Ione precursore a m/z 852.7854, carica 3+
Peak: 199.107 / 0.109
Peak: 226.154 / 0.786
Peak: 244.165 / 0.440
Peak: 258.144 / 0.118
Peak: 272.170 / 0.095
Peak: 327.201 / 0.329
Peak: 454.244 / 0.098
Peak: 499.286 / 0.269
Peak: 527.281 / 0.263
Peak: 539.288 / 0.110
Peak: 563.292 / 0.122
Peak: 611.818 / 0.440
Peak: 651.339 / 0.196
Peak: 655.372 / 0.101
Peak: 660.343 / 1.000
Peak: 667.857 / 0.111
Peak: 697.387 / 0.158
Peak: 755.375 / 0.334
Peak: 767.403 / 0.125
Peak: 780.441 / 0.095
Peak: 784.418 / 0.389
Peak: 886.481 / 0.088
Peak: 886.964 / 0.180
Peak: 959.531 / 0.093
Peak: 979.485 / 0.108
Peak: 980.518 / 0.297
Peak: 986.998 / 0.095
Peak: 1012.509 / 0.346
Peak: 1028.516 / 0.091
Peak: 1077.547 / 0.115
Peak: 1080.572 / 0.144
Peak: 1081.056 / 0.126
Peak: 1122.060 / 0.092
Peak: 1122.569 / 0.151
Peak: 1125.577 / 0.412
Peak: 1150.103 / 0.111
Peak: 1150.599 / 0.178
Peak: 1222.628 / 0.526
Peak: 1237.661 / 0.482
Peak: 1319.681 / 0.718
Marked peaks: {"244.165": "y2 +PK", "499.286": "y5 +PGT", "697.387": "y7 +PT", "1028.516": "y10 +ETT", "1125.577": "y11 +P", "563.292": "y11++", "1222.628": "y12 +P", "611.818": "y12++", "1319.681": "y13 +P", "660.343": "y13++", "886.964": "y17++", "986.998": "y19++ +AE", "1150.103": "y22++ +PTK", "258.144": "b3 +TGV", "655.372": "b7", "784.418": "b8 +E", "1012.509": "b10 +PM", "1237.661": "b12 +PK", "667.857": "b13++ +P", "226.154": "y2-H2O", "327.201": "y3-H2O", "651.339": "y13-H2O++", "199.107": "internal PT", "454.244": "internal PMPK", "527.281": "internal PTKAE", "1150.599": "y22++ iso1"}
Call: TGVPTKAEPMPKPPPETTPTPGTPK
Confidence: 99%
Theoretical neutral mass: 2555.3305 Da
Precursor mass error: +1.5 ppm
Matched intensity: 80%
Order not fixed by the main ion series: T1-V3, P4-K6, P9-M10, P11-K12, E16-T18, P19-T20, P21-T23, P24-K25

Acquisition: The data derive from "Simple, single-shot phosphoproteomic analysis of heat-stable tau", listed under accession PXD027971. Species listed for the study: Macaca mulatta and Rattus norvegicus. Sample details: material: dorsolateral prefrontal cortex; time: 25.3 years of age; age group: aged; extract: heat-stable fraction, total lysate (unenriched). Proteins were digested with trypsin. Tandem mass spectra were obtained on Q Exactive.